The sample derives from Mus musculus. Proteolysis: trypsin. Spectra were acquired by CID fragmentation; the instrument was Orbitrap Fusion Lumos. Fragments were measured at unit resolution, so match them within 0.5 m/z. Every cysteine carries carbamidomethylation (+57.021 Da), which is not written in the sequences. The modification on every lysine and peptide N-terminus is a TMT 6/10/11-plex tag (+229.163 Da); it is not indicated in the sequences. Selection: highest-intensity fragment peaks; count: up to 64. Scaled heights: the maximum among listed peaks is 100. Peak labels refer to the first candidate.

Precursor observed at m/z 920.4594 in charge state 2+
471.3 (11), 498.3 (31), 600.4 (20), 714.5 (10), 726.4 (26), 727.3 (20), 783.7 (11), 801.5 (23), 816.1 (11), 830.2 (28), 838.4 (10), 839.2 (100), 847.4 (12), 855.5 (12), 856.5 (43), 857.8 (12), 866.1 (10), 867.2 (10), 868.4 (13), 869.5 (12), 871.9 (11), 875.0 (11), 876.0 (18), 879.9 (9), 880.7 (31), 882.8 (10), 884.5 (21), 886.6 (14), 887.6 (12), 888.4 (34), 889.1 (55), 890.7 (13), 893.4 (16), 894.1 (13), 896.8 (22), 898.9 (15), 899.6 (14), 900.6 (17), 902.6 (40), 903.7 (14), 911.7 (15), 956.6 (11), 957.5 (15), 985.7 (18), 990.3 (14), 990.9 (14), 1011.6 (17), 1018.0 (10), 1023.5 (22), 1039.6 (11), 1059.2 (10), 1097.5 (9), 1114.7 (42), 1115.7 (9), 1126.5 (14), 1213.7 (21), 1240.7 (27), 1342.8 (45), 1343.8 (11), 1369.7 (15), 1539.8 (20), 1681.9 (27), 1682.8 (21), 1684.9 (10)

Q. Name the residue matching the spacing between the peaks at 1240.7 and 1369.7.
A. The residue matching the gap of 129.0 is glutamate (E), residue mass 129.0.

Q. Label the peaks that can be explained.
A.
m/z 471.3: b3
m/z 498.3: y3
m/z 600.4: b4
m/z 714.5: b5
m/z 726.4: y5
m/z 801.5: b6
m/z 838.4: y6-NH3
m/z 855.5: y6
m/z 886.6: a7
m/z 911.7: prec-H2O++
m/z 985.7: b8
m/z 1039.6: y8
m/z 1114.7: b9
m/z 1115.7: b9 isotope
m/z 1126.5: y9
m/z 1213.7: b10
m/z 1240.7: y10
m/z 1342.8: b11
m/z 1343.8: b11 isotope
m/z 1369.7: y11
m/z 1539.8: y13

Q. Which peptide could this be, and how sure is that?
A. AGLENSLAEVECRY (99%)

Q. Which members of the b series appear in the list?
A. b3, b4, b5, b6, b8, b9, b10 and b11.